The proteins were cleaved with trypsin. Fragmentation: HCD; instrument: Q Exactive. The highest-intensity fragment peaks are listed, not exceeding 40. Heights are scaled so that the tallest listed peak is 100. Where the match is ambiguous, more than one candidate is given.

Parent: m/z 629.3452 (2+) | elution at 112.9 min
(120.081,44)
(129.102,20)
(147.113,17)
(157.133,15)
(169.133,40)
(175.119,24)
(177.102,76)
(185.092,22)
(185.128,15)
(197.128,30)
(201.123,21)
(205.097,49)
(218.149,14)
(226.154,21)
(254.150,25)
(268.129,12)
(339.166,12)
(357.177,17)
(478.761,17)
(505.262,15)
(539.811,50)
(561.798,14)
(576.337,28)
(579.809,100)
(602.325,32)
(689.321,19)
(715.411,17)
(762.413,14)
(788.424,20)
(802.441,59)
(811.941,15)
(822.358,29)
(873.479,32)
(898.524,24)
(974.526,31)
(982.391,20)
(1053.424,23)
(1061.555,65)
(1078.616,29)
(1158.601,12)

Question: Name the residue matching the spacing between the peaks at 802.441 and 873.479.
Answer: Observed difference: 71.038. Matching residue: alanine (A). Residue mass: 71.037.

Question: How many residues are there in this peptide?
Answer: Length: 12 residues.

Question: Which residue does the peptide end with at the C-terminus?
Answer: R = arginine.

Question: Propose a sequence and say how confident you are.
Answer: VPSTASIEQVAR - 99%

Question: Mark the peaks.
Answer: y1 175.12, y5 602.33, y6 715.41, y7 802.44, y8 873.48, y9 974.53, y10 1061.56, y11 1158.60, y11^2 579.81, b2 197.13, y9-H2O^2 478.76, a2 169.13, int(PS) 185.09, int(SI) 201.12, int(EQV-H2O) 339.17, int(EQV) 357.18

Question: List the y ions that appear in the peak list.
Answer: y1, y5, y6, y7, y8, y9, y10 and y11.

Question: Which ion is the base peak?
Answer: The ion observed at m/z 579.809 is y11^2. It represents the last 11 residues (PSTASIEQVAR), charge 2+.

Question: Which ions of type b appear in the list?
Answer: b2.

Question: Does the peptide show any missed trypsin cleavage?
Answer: No missed sites.